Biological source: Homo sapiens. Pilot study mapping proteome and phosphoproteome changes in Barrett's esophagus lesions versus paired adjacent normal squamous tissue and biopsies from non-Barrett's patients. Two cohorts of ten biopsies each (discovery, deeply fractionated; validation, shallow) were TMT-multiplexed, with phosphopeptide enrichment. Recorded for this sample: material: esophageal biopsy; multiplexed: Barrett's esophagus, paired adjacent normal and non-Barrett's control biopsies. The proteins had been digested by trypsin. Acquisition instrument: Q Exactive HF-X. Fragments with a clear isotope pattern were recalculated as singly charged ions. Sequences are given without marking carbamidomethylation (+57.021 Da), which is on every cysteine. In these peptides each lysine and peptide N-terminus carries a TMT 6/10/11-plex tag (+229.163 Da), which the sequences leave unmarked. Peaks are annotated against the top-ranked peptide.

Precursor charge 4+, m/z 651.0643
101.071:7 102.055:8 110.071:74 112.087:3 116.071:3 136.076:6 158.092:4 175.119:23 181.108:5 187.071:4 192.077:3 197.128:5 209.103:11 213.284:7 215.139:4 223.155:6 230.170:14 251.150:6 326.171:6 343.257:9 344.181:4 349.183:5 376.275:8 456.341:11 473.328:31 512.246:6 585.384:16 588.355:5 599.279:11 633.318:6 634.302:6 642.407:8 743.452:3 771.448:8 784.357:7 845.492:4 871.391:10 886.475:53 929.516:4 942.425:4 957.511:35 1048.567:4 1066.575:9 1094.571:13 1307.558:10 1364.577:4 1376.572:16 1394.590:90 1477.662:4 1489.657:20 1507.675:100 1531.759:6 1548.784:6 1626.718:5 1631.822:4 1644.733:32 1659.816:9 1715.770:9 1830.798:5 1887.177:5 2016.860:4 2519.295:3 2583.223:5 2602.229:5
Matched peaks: no ion series assigned
Best candidate: unknown
Observed mass: 2600.228 Da